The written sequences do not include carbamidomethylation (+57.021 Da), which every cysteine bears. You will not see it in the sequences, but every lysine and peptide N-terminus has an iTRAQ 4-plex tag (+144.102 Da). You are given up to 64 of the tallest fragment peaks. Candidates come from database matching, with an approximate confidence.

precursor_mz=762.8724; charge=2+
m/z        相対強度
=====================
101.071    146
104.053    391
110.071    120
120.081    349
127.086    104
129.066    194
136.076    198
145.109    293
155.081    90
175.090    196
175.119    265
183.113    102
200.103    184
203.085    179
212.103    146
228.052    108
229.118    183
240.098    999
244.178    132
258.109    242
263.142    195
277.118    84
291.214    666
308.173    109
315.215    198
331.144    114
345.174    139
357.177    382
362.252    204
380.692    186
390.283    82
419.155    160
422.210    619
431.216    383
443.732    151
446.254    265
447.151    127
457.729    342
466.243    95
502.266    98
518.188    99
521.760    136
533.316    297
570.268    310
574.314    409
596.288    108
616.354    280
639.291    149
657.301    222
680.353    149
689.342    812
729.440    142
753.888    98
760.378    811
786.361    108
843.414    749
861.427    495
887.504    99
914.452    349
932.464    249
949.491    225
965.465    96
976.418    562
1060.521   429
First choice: VAMQDATAQMAML, probability 99%
PTMs: only the fixed ones
Elemental formula: C60[13C]3H109N16[15N]O20S3
Monoisotopic mass: 1523.7268 Da
Error: +2.3 ppm
Matched intensity: 36%
Cleavages seen: 10 of 12
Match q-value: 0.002
From protein: Aconitate hydratase, mitochondrial (Aco2, Q99KI0)
Position in protein: 96-108
Neutral mass: 1523.730 Da
Stretches of unproven order: M10-A11, M12-L13
Explained peaks: 263.14 = y2; 244.18 = b1; 315.22 = b2; 446.25 = b3; 574.31 = b4; 689.34 = b5; 760.38 = b6; 861.43 = b7; 932.46 = b8; 1060.52 = b9; 843.41 = b7-H2O; 914.45 = b8-H2O; 331.14 = int(AMQ); 101.07 = immonium Q; 104.05 = immonium M; 145.11 = whole tag

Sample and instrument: Species: Mus musculus. Protease for the digest: trypsin. Spectrometer: Q Exactive.